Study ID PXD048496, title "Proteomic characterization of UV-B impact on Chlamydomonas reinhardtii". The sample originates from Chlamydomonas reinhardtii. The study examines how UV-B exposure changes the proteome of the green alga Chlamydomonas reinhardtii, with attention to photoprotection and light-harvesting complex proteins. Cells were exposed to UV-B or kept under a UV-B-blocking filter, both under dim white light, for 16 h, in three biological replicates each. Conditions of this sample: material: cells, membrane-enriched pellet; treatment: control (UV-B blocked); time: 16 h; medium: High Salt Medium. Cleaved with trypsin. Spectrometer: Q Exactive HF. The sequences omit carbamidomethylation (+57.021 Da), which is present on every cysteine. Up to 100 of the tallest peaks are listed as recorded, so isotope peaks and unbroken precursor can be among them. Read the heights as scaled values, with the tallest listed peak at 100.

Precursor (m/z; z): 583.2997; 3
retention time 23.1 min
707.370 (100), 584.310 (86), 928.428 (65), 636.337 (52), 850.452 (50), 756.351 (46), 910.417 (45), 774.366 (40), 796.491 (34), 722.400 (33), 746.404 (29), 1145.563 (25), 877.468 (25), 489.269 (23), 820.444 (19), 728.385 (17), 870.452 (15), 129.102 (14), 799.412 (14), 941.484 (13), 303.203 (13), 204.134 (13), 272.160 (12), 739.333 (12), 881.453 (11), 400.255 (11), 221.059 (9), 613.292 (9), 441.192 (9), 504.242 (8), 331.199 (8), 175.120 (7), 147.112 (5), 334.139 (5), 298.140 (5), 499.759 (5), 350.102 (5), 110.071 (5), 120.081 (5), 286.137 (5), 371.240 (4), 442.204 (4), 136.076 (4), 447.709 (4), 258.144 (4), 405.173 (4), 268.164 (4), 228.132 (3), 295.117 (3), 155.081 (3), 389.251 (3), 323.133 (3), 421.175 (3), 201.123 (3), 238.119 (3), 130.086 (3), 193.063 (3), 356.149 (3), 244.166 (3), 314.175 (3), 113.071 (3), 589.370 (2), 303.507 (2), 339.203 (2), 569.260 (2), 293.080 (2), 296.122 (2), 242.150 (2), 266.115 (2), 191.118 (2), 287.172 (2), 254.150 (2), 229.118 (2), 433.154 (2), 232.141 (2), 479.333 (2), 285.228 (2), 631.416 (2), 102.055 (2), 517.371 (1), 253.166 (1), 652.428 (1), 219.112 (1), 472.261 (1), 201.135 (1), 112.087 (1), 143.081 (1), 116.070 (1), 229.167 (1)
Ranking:
- ESVKSENPGIAFGEVGK, 99%
Mods: none
Formula: C76H122N20O27
Theoretical neutral mass: 1746.8788 Da
Explained intensity: 50%
Bonds covered: 9 of 16
Organism: Chlamydomonas reinhardtii
Precursor neutral mass: 1746.877 Da
Fragment ions:
- a(1), 102.055
- immonium F, 120.081
- y(1)-H2O, 129.102
- y(1)-NH3, 130.086
- y(1), 147.112
- PG internal, 155.081
- AF-CO internal, 191.118
- EV-CO internal, 201.123
- y(2), 204.134
- AF internal, 219.112
- EV internal, 229.118
- GIA internal, 242.150
- PGI internal, 268.164
- GEV internal, 286.137
- b(3)-H2O, 298.140
- y(3), 303.203
- FGE internal, 334.139
- PGIA internal, 339.203
- AFGE internal, 405.173
- y(5), 489.269
- y(6), 636.337
- y(7), 707.370
- b(7)-H2O, 756.351
- b(7), 774.366
- y(8), 820.444
- y(9), 877.468
- b(9)-H2O, 910.417
- b(9), 928.428